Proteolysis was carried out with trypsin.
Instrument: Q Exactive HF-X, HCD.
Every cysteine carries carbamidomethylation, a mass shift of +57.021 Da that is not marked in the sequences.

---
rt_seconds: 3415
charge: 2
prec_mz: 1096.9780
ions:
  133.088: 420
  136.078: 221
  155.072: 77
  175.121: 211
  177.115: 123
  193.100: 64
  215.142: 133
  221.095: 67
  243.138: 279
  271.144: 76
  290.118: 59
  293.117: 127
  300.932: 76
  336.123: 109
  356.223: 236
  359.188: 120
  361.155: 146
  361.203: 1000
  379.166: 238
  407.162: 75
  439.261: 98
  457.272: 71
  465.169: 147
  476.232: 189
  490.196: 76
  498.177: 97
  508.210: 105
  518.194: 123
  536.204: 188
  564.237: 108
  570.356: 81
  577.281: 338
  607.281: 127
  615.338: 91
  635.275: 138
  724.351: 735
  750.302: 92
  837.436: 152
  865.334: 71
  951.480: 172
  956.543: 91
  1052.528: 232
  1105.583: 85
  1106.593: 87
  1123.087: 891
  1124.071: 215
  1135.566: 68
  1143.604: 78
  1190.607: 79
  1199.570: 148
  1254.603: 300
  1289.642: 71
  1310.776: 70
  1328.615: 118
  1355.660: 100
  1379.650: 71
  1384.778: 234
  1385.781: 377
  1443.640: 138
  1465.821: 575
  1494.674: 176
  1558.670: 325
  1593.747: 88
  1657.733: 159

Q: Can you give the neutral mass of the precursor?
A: 2191.941 Da, obtained as 2 × (m/z − 1.00728).

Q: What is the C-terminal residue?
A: Residue: arginine (R).

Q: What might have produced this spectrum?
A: AN(deam)GYEVDDEM(ox)TNIFTDWR
Probability: 0.95

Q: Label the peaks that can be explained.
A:
ion	m/z
imm(Y)	136.08
y1	175.12
GY-CO internal	193.10
GY internal	221.10
YE internal	293.12
N(deam)GY internal	336.12
y2	361.20
a4	379.17
b4	407.16
N(deam)GYE internal	465.17
y3	476.23
a5	508.21
b5-H2O	518.19
b5	536.20
y4	577.28
a6	607.28
b6	635.28
y5	724.35
b7	750.30
y6	837.44
b8	865.33
y7	951.48
y8	1052.53
y9-CH4SO	1135.57
y9	1199.57
y10	1328.62
y11-CH4SO	1379.65
y11	1443.64
y12-CH4SO	1494.67
y12	1558.67
y13-CH4SO	1593.75
y13	1657.73

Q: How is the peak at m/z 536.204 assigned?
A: For m/z 536.204, the assignment is b5: the first 5 residues (ANGYE), charge 1+.

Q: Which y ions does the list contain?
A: y1, y2, y3, y4, y5, y6, y7, y8, y9, y10, y11, y12 and y13.

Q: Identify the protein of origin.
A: Formate acetyltransferase (pflB, A0AAW8RFT6, Carnobacterium divergens), residues 117 to 134.